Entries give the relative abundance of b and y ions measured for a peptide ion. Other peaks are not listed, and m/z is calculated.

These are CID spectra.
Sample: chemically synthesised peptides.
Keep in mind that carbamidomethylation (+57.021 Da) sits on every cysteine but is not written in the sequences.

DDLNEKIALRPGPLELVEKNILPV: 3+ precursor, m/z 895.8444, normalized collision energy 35
328.223  2 <y3>
342.226  1 <y6^2+>
344.145  1 <b3>
358.167  1 <b6^2+>
441.307  3 <y4>
450.227  1 <b8^2+>
456.282  1 <y8^2+>
458.188  2 <b4>
555.350  2 <y5>
577.345  1 <y10^2+>
584.820  5 <b10^2+>
587.231  3 <b5>
633.346  1 <b11^2+>
633.887  2 <y11^2+>
682.413  4 <y12^2+>
683.445  3 <y6>
710.383  3 <b13^2+>
715.326  3 <b6>
759.451  6 <y14^2+>
766.925  7 <b14^2+>
812.488  8 <y7>
828.410  13 <b7>
831.446  10 <b15^2+>
837.501  27 <y15^2+>
887.989  4 <b16^2+>
899.447  1 <b8>
911.556  1 <y8>
929.562  8 <y17^2+>
937.523  11 <b17^2+>
986.104  4 <y18^2+>
1002.044  7 <b18^2+>
1012.531  2 <b9>
1024.640  1 <y9>
1050.151  7 <y19^2+>
1066.092  7 <b19^2+>
1114.672  11 <y20^2+>
1123.113  8 <b20^2+>
1153.683  1 <y10>
1168.632  4 <b10>
1171.694  3 <y21^2+>
1179.655  17 <b21^2+>
1228.236  9 <y22^2+>
1236.197  100 <b22^2+>
1265.685  1 <b11>
1266.767  1 <y11>
1284.723  1 <b23^2+>
1285.749  1 <y23^2+>
1322.706  1 <b12>
1363.820  2 <y12>
1419.759  1 <b13>
1420.841  1 <y13>
1517.894  1 <y14>
1532.843  1 <b14>
1661.886  1 <b15>
1774.970  1 <b16>
1874.038  1 <b17>

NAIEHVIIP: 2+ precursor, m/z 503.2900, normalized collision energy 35
186.087  1 <b2>
229.155  17 <y2>
283.140  1 <b5^2+>
299.171  1 <b3>
342.239  1 <y3>
354.208  1 <y6^2+>
389.216  3 <b7^2+>
410.750  1 <y7^2+>
441.307  2 <y4>
445.758  36 <b8^2+>
565.273  1 <b5>
578.366  1 <y5>
664.341  1 <b6>
707.409  1 <y6>
777.425  40 <b7>
820.493  2 <y7>
890.509  100 <b8>
891.530  42 <y8>

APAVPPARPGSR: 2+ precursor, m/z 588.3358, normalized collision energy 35
169.097  3 <b2>
175.119  4 <y1>
240.134  20 <b3>
262.151  1 <y2>
319.172  1 <y3>
322.185  1 <y6^2+>
339.203  19 <b4>
370.712  5 <y7^2+>
380.727  2 <b8^2+>
416.225  21 <y4>
419.238  100 <y8^2+>
429.253  1 <b9^2+>
468.772  22 <y9^2+>
501.280  2 <b11^2+>
504.291  16 <y10^2+>
533.308  2 <b6>
552.817  20 <y11^2+>
572.326  7 <y5>
604.345  1 <b7>
643.363  1 <y6>
740.416  7 <y7>
760.446  16 <b8>
837.469  88 <y8>
914.521  1 <b10>
936.537  6 <y9>
1001.553  9 <b11>
1007.574  5 <y10>

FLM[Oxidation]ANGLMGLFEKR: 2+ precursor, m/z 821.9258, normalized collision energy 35
261.160  5 <b2>
303.214  29 <y2>
408.195  12 <b3>
432.257  14 <y3>
479.232  6 <b4>
497.281  6 <y8^2+>
579.325  58 <y4>
593.275  16 <b5>
618.332  16 <y11^2+>
650.297  12 <b6>
691.850  65 <y12^2+>
692.409  44 <y5>
748.392  46 <y13^2+>
749.430  100 <y6>
763.381  22 <b7>
880.471  80 <y7>
894.421  11 <b8>
951.443  6 <b9>
993.555  27 <y8>
1050.576  58 <y9>
1064.527  7 <b10>
1164.619  43 <y10>
1211.595  7 <b11>
1235.656  40 <y11>
1340.638  16 <b12>
1382.692  10 <y12>
1468.733  11 <b13>
1495.776  13 <y13>

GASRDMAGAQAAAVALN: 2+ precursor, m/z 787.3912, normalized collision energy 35
246.145  2 <y2>
317.182  9 <y3>
372.199  2 <b4>
409.185  1 <b9^2+>
416.250  6 <y4>
473.214  4 <b10^2+>
487.226  11 <b5>
487.287  11 <y5>
544.251  6 <b12^2+>
558.325  16 <y6>
579.770  16 <b13^2+>
618.266  5 <b6>
629.304  44 <b14^2+>
629.362  44 <y7>
664.822  77 <b15^2+>
689.304  16 <b7>
721.364  100 <b16^2+>
723.362  9 <y15^2+>
746.325  5 <b8>
757.420  15 <y8>
817.362  15 <b9>
828.457  1 <y9>
885.479  4 <y10>
945.421  12 <b10>
956.516  3 <y11>
1016.458  9 <b11>
1087.495  21 <b12>
1087.556  21 <y12>
1158.532  18 <b13>
1202.583  2 <y13>
1257.600  35 <b14>
1328.638  13 <b15>

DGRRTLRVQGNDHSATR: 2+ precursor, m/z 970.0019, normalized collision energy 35
329.157  1 <b3>
485.258  1 <b4>
571.295  83 <y5>
586.306  1 <b5>
684.858  1 <b12^2+>
686.322  13 <y6>
805.927  2 <y14^2+>
832.422  2 <b15^2+>
855.491  2 <b7>
882.946  54 <b16^2+>
912.488  100 <y16^2+>
1084.513  2 <y10>
1139.639  2 <b10>
1253.682  10 <b11>
1353.698  1 <y12>
1368.709  32 <b12>
1505.768  1 <b13>

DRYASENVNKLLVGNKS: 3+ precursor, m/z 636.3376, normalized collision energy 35
203.108  8 <y4^2+>
218.103  1 <b3^2+>
234.145  4 <y2>
272.135  3 <b2>
297.138  1 <b5^2+>
309.184  1 <y6^2+>
348.188  1 <y3>
405.209  7 <y4>
429.774  3 <y8^2+>
435.199  2 <b3>
468.215  8 <b8^2+>
486.795  6 <y9^2+>
504.278  11 <y5>
506.236  11 <b4>
525.236  6 <b9^2+>
536.330  2 <y10^2+>
589.283  16 <b10^2+>
593.268  16 <b5>
593.351  16 <y11^2+>
617.362  100 <y6>
645.826  9 <b11^2+>
657.872  3 <y12^2+>
701.388  8 <y13^2+>
702.367  16 <b12^2+>
722.310  17 <b6>
730.446  21 <y7>
751.902  11 <b13^2+>
780.412  13 <b14^2+>
818.439  15 <y15^2+>
836.353  22 <b7>
837.434  25 <b15^2+>
858.541  9 <y8>
896.489  2 <y16^2+>
901.481  40 <b16^2+>
935.422  16 <b8>
972.584  6 <y9>
1049.465  9 <b9>
1071.652  1 <y10>
1177.560  2 <b10>
1185.695  1 <y11>
1290.644  1 <b11>
1559.818  1 <b14>

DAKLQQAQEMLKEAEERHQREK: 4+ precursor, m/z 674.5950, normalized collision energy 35
276.155  1 <y2>
285.163  2 <y6^3+>
315.166  4 <b3>
328.177  1 <y7^3+>
349.191  1 <y5^2+>
371.192  1 <y8^3+>
378.206  3 <b7^2+>
394.871  1 <y9^3+>
427.241  21 <y6^2+>
428.250  24 <b4>
432.257  2 <y3>
437.885  1 <y10^3+>
442.235  3 <b8^2+>
462.247  2 <b12^3+>
491.762  77 <y7^2+>
505.261  1 <b13^3+>
506.757  5 <b9^2+>
518.278  3 <y12^3+>
528.940  1 <b14^3+>
556.284  10 <y8^2+>
556.309  10 <b5>
560.315  4 <y4>
561.958  21 <y13^3+>
571.954  1 <b15^3+>
572.277  1 <b10^2+>
591.802  23 <y9^2+>
604.972  6 <y14^3+>
614.968  6 <b16^3+>
628.819  100 <b11^2+>
647.658  14 <y15^3+>
656.324  42 <y10^2+>
684.367  6 <b6>
697.374  4 <y5>
712.688  7 <b18^3+>
714.024  19 <y17^3+>
720.371  40 <y11^2+>
755.374  8 <b19^3+>
755.405  8 <b7>
756.710  28 <y18^3+>
757.388  21 <b13^2+>
776.913  31 <y12^2+>
792.906  4 <b14^2+>
794.405  96 <y19^3+>
807.408  4 <b20^3+>
842.433  26 <y13^2+>
850.422  7 <b21^3+>
853.475  3 <y6>
857.427  28 <b15^2+>
860.782  2 <y21^3+>
883.463  5 <b8>
906.955  28 <y14^2+>
982.518  1 <y7>
999.999  1 <b17^2+>
1006.503  16 <y16^2+>
1012.506  9 <b9>
1068.529  1 <b18^2+>
1070.532  13 <y17^2+>
1111.560  1 <y8>
1132.558  1 <b19^2+>
1134.561  1 <y18^2+>
1143.546  4 <b10>
1191.103  1 <y19^2+>
1256.630  5 <b11>
1290.669  1 <y21^2+>